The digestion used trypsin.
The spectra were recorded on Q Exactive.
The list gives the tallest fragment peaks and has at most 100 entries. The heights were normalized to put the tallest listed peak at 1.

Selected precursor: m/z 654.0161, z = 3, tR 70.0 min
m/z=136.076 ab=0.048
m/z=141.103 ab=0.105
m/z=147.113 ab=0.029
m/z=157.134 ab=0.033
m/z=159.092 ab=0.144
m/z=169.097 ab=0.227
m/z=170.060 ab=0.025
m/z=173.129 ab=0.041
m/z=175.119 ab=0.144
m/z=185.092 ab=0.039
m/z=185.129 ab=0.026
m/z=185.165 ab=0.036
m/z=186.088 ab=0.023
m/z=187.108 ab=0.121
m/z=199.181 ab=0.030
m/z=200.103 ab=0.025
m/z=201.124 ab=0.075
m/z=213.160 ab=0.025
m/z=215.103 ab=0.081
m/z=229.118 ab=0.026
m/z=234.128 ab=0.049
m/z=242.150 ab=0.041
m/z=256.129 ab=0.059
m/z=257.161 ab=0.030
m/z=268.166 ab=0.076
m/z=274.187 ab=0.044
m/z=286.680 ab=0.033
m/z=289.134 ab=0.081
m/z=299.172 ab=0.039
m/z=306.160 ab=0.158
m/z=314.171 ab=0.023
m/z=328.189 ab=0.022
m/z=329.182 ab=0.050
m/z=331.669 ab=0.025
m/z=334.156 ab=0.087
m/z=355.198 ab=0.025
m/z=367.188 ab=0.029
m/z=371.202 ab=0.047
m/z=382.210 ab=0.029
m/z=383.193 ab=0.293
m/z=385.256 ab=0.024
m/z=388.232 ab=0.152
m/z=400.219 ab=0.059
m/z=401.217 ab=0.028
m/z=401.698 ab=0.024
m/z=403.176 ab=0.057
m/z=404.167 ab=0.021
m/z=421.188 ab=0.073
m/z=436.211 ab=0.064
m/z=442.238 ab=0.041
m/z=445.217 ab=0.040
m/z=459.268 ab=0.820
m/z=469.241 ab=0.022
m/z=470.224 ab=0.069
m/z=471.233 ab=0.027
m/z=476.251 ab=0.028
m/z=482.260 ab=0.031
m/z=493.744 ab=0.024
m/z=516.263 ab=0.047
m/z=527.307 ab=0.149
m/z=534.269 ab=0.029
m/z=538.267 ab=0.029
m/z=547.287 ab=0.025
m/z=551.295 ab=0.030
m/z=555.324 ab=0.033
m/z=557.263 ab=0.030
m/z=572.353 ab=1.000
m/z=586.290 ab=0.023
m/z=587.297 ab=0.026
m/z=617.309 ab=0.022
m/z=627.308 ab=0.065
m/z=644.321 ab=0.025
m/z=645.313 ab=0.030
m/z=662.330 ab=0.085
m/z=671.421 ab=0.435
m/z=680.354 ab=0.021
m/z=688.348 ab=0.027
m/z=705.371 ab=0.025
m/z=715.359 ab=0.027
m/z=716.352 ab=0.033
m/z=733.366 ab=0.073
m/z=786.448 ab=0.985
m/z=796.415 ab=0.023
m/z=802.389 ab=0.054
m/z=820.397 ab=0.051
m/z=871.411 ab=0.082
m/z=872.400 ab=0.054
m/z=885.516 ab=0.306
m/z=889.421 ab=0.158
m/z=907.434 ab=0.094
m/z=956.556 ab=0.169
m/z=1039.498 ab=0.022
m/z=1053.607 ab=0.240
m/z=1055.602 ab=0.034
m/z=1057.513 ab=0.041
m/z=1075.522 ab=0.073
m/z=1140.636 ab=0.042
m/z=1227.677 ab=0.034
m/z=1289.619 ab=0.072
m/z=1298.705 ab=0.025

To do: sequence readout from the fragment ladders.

The 3+ precursor at m/z 654.0161 corresponds to a neutral mass of 1959.026 Da.

y fragments, read from the C-terminus, starting with one water and one proton (19.018):
y1 175.119: +156.101 = R
y2 274.187: +99.068 = V
y3 388.232: +114.045 = N
y4 459.268: +71.036 = A
y5 572.353: +113.085 = L/I
y6 671.421: +99.068 = V
y7 786.448: +115.027 = D
y8 885.516: +99.068 = V
y9 956.556: +71.040 = A
y10 1053.607: +97.051 = P
y11 1140.636: +87.029 = S
y12 1227.677: +87.041 = S
y13 1298.705: +71.028 = A
From the last y ion up to MH+: 661.33 = a stretch that the mass alone does not identify

b-ion ladder, read starting at the N-terminus, from a single proton (1.007):
b2 334.156: +333.149 = a gap (could be F + W, in either order)
b3 421.188: +87.032 = S
b4 534.269: +113.081 = L/I
b5 662.330: +128.061 = Q
b6 733.366: +71.036 = A
b7 820.397: +87.031 = S
b8 907.434: +87.037 = S
b10 1075.522: +168.088 = a gap (could be A + P, in either order)
b12 1289.619: +214.097 = a gap (could be D + V, in either order)

That gives {333.149}SLQASSPAVDVLANVR; these steps do not settle the rest. Read L as L or I.

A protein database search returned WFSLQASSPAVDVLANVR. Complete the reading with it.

333.149 Da is WF, whose residues add up to 333.148.
Whole peptide: calculated 1959.021 Da, measured 1959.026.

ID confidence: confident
Annotated peaks:
ion	m/z
internal PA-CO	141.103
internal LA-CO	157.134
immonium W	159.092
internal PA	169.097
internal SL-CO	173.129
y1	175.119
internal SP	185.092
internal LA	185.129
internal VL-CO	185.165
internal AN	186.088
internal VD-CO	187.108
internal QA	200.103
internal SL	201.124
internal VL	213.160
internal VD	215.103
internal LQ	242.150
internal SPA	256.129
y2-NH3	257.161
internal PAV	268.166
y2	274.187
y5++	286.680
internal LAN	299.172
a2	306.160
internal VDV	314.171
internal DVL	328.189
internal SLQ	329.182
b2	334.156
internal SPAV	355.198
y3-NH3	371.202
internal PAVD	383.193
y3	388.232
internal SLQA	400.219
internal SLQA isotope	401.217
b3-H2O	403.176
b3	421.188
y4-NH3	442.238
y4	459.268
internal FSLQ	476.251
internal PAVDV	482.260
b4-H2O	516.263
y10++	527.307
b4	534.269
y5-NH3	555.324
y5	572.353
b5-H2O	644.321
b5	662.330
y6	671.421
y14-NH3++	705.371
b6-H2O	715.359
b6	733.366
y7	786.448
b7-H2O	802.389
b7	820.397
y8	885.516
b8-H2O	889.421
b8	907.434
y9	956.556
y10	1053.607
b10-H2O	1057.513
b10	1075.522
y11	1140.636
y12	1227.677
b12	1289.619
y13	1298.705